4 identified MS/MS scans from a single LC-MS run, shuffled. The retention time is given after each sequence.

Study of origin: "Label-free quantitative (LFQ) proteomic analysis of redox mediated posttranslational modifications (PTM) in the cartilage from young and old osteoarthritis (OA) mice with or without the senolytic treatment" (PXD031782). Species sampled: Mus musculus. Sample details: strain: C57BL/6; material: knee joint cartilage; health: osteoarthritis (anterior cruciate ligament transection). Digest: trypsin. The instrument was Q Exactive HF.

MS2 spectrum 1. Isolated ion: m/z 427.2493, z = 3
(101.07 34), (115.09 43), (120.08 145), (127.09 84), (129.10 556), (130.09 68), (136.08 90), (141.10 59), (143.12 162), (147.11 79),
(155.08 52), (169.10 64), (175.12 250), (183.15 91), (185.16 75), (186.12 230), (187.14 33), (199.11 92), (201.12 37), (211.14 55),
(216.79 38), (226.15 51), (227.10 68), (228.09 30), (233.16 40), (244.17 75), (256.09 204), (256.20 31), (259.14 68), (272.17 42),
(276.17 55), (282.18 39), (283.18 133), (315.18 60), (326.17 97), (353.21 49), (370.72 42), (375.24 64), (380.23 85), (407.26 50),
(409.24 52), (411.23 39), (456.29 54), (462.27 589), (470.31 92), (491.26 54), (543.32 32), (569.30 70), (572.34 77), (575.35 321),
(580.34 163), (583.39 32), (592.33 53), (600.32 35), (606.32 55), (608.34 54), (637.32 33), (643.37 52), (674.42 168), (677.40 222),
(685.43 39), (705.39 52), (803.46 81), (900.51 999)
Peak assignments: y1+ = 175.12; y2+ = 276.17; y3+ = 375.24; y4+ = 462.27; y5+ = 575.35; y6+ = 674.42; y7+ = 803.46; y8+ = 900.51; y10++ = 543.32; b4+ = 380.23; b6+ = 606.32; b7+ = 705.39; y2-NH3+ = 259.14; a7+ = 677.40; internal-PG-CO = 127.09; internal-PG = 155.08; internal-GK = 186.12; internal-PE-CO = 199.11; internal-IS = 201.12; internal-KP = 226.15; internal-PE = 227.10; internal-PGK = 283.18; internal-PEV = 326.17; internal-PGKPEV = 608.34
Assignment: PPGKPEVISVTR
Match probability: 0.99
Eluted at 20.6 min

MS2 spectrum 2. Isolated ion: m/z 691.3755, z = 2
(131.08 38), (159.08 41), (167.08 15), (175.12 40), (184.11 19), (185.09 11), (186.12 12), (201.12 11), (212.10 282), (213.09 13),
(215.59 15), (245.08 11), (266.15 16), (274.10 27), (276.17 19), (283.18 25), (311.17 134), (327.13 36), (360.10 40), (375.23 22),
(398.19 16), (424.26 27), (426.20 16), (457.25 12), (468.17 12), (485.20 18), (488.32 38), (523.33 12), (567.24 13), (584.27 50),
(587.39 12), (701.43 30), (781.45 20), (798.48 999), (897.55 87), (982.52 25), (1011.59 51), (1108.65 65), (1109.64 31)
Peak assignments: y1+ = 175.12; y2+ = 276.17; y3+ = 375.23; y4+ = 488.32; y5+ = 587.39; y6+ = 701.43; y7+ = 798.48; y8+ = 897.55; y9+ = 1011.59; y10+ = 1108.65; b2+ = 159.08; b3+ = 274.10; b5+ = 485.20; b6+ = 584.27; y7-NH3+ = 781.45; b5-NH3+ = 468.17; b6-NH3+ = 567.24; a2+ = 131.08; internal-PN-CO = 184.11; internal-DP-CO = 185.09; internal-VT = 201.12; internal-PN = 212.10; internal-DP = 213.09; internal-PNV = 311.17; internal-DPN = 327.13; internal-PNVI = 424.26; internal-DPNV = 426.20; internal-PNVIV = 523.33
Assignment: SADPNVPNVIVTR
Match probability: 0.99
Eluted at 30.5 min

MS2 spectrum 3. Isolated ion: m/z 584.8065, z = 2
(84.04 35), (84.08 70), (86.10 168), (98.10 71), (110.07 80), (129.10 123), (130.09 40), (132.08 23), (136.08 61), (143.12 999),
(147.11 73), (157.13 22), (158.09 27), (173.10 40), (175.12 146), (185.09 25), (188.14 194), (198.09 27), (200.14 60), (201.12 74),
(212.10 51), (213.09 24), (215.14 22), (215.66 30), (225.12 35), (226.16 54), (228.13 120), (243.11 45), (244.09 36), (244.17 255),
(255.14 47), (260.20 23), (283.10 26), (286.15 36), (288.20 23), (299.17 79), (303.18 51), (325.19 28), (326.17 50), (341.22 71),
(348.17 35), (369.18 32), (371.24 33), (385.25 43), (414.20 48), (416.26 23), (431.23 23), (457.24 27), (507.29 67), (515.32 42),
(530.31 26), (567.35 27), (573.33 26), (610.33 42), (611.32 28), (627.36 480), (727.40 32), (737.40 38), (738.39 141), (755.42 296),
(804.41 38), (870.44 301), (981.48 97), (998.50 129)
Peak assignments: y1+ = 175.12; y2+ = 303.18; y3+ = 416.26; y4+ = 530.31; y5+ = 627.36; y6+ = 755.42; y7+ = 870.44; y8+ = 998.50; b2+ = 299.17; b3+ = 414.20; y1-NH3+ = 158.09; y2-NH3+ = 286.15; y5-NH3+ = 610.33; y6-NH3+ = 738.39; y8-NH3+ = 981.48; a1+ = 143.12; internal-NI-CO = 200.14; internal-PN = 212.10; internal-NI = 228.13; internal-QD = 244.09; internal-PNI = 325.19; Q-NH3 immonium = 84.04; L/I immonium = 86.10
Assignment: (cam)-LQDQPNIQR
Match probability: 0.90
Eluted at 16.5 min

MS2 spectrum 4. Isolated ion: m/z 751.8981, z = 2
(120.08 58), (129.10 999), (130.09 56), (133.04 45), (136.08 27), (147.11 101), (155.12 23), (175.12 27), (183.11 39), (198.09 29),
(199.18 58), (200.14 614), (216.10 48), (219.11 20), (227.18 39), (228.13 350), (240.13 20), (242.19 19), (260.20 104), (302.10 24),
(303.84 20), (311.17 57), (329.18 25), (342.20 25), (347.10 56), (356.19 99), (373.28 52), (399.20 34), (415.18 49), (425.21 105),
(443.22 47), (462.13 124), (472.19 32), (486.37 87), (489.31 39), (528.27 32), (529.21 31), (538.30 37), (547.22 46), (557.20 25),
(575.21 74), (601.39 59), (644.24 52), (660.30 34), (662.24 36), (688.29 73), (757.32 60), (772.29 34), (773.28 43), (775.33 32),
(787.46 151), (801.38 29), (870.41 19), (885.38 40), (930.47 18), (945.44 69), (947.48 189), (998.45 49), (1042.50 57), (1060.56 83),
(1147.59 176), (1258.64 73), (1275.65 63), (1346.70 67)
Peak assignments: y1+ = 147.11; y2+ = 260.20; y3+ = 373.28; y4+ = 486.37; y5+ = 601.39; y7+ = 787.46; y8+ = 947.48; y9+ = 1060.56; y10+ = 1147.59; y11+ = 1275.65; y12+ = 1346.70; b2+ = 228.13; b3+ = 356.19; b4+ = 443.22; y1-NH3+ = 130.09; y2-H2O+ = 242.19; y8-NH3+ = 930.47; y11-NH3+ = 1258.64; b4-H2O+ = 425.21; b5-H2O+ = 538.30; b8-NH3+ = 885.38; a1+ = 129.10; a2+ = 200.14; internal-QS-H2O = 198.09; internal-LI-CO = 199.18; internal-QS = 216.10; internal-LI = 227.18; internal-GED = 302.10; internal-QSL-H2O = 311.17; internal-QSL = 329.18; internal-DLI = 342.20; internal-C(cam)GE = 347.10; internal-GEDL = 415.18; internal-C(cam)GED = 462.13; C(cam) immonium = 133.04
Assignment: (cam)-VAQSLC(cam)GEDLIIK
Match probability: 0.85
Other possibilities: none of these (0.15)
Eluted at 37.7 min